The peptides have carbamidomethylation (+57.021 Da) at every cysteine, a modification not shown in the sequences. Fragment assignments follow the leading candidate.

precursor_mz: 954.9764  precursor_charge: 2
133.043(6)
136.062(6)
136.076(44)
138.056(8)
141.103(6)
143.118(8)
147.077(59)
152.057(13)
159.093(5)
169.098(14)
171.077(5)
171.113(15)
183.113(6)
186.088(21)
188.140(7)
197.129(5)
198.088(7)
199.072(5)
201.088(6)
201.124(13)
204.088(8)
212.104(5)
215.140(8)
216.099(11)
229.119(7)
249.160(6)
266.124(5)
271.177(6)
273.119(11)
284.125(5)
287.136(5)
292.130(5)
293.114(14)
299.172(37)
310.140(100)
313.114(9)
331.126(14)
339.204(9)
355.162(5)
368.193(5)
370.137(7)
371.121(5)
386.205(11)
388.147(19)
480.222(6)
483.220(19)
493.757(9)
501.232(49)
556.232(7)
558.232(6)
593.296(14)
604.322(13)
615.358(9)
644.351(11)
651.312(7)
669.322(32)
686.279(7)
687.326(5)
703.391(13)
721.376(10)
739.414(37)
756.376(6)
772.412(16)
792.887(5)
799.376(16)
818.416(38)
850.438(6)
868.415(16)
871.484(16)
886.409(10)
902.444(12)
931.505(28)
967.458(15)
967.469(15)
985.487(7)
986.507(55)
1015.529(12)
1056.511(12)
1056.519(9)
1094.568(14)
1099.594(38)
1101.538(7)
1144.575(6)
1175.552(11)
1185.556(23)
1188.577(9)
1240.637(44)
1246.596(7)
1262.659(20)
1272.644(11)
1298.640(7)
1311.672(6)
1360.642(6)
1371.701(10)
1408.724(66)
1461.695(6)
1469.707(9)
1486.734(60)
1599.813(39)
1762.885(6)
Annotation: 310.140: y2 | 1408.724: y12 | 1486.734: b14 | 147.077: y1 | 501.232: b5 | 136.076: imm Y | 1240.637: y10 | 1599.813: b15 | 299.172: b3 | 669.322: b7 | 186.088: internal GQ | 483.220: b5-H2O | 388.147: internal GQSD | 171.113: b2 | 293.114: y2-NH3 | 169.098: internal PA | 331.126: internal QSD | 703.391: internal PLQHQV | 604.322: internal PLQHQ | 201.124: internal DI-CO | 902.444: y7 | 644.351: internal PAPLQH | 386.205: b4 | 216.099: internal QS | 273.119: internal GQS | 1272.644: b12 | 1371.701: b13 | 339.204: internal PLQ | 1469.707: b14-NH3 | 313.114: internal QSD-H2O | 143.118: a2 | 229.119: internal DI | 651.312: b7-H2O | 198.088: internal QS-H2O | 1311.672: y11 | 271.177: a3 | 1762.885: b16 | 480.222: internal HQVD | 141.103: internal PA-CO | 1144.575: b11 | 292.130: y2-H2O | 368.193: b4-H2O | 284.125: internal DPA | 266.124: internal QH
Match: LGQSDPAPLQHQVDIYQ
Posterior probability: 98%
Modifications: none
Precursor error: +0.3 ppm
Peptide ends: one end was not made by the enzyme
Order taken from the database: L1-G2, P8-Q10

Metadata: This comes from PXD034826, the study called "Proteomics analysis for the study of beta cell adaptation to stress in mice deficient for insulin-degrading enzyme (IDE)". The analysed material came from Mus musculus. The enzyme used for digestion was trypsin. Acquired on timsTOF. The peak lists were processed by MaxQuant, which moves fragments of known charge to their 1+ m/z.